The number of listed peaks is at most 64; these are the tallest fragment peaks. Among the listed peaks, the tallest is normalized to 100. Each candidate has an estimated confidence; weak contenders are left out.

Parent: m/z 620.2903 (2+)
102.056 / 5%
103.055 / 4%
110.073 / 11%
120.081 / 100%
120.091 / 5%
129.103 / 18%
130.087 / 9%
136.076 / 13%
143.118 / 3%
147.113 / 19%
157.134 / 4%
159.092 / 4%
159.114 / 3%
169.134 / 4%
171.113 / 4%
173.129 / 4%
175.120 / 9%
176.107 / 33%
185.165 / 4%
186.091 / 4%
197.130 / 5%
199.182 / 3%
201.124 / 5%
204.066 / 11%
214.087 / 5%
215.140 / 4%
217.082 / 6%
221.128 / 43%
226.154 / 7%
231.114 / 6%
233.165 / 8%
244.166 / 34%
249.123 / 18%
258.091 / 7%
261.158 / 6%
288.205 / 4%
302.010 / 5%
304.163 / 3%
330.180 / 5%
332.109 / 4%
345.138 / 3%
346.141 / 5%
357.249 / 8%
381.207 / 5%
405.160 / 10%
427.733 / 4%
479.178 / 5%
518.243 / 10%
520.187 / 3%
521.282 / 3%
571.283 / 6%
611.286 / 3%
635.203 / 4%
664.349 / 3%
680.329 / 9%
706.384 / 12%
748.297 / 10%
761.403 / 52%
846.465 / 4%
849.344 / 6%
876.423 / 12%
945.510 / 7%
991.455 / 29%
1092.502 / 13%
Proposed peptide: FTDDPC(cam)FLPK - 99%
Modified residues: carbamidomethylation on C6 | Chemical formula: C57H82N12O17S | Explained intensity: 66% | Cleavages seen: 8 of 9 | Source protein: Catenin alpha-3 (CTNNA3, Q9UI47) | Taxon: Homo sapiens
Ion assignments: 147.113 (y_1+) | 244.166 (y_2+) | 357.249 (y_3+) | 664.349 (y_5+) | 761.403 (y_6+) | 381.207 (y_6++) | 876.423 (y_7+) | 991.455 (y_8+) | 1092.502 (y_9+) | 249.123 (b_2+) | 479.178 (b_4+) | 129.103 (y_1-H2O+) | 130.087 (y_1-NH3+) | 226.154 (y_2-H2O+) | 231.114 (b_2-H2O+) | 346.141 (b_3-H2O+) | 221.128 (a_2+) | 611.286 (prec-H2O++) | 217.082 (int(TD)) | 233.165 (int(FL-CO)) | 258.091 (int(PC(cam))) | 261.158 (int(FL)) | 332.109 (int(TDD)) | 405.160 (int(PC(cam)F)) | 518.243 (int(PC(cam)FL)) | 520.187 (int(DPC(cam)F)) | 120.081 (immonium F)

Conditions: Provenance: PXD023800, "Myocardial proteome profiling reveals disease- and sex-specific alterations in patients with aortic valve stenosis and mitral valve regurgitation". The origin of the sample is Homo sapiens. Protein cleavage by trypsin. Fragmentation: HCD.